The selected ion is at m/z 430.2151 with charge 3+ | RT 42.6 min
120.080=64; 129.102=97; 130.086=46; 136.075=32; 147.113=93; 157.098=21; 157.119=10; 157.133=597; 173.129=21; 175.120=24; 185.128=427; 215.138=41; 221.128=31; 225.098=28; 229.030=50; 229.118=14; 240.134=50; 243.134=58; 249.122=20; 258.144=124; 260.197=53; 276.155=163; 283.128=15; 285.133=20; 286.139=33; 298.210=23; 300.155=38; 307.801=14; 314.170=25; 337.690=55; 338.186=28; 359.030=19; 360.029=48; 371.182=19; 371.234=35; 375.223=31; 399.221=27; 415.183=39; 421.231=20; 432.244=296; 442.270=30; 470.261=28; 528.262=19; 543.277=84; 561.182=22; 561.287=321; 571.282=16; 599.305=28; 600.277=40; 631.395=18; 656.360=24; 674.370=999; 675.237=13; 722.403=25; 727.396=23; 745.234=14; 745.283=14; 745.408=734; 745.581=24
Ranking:
1) (pyro)-QM(ox)REAEERLK - 80%
Observed mass: 1287.623 Da
Marked peaks:
129.102 → y1-H2O
130.086 → y1-NH3
147.113 → y1
260.197 → y2
337.690 → y5++
415.183 → b3
656.360 → y5-H2O
674.370 → y5
727.396 → y6-H2O
745.408 → y6
Probably co-isolated: LALEGVEK [z=2] - b2 185.128, y2 276.155, b3 298.210, y3 375.223, y4 432.244, y5 561.287

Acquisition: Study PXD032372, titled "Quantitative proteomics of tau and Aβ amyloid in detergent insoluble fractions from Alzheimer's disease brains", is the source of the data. Material from Homo sapiens was analysed. Experimental condition: material: frontal cortex; clinical group: Alzheimer's disease. The sample was digested using trypsin. Instrument = Orbitrap Eclipse; fragmentation = HCD.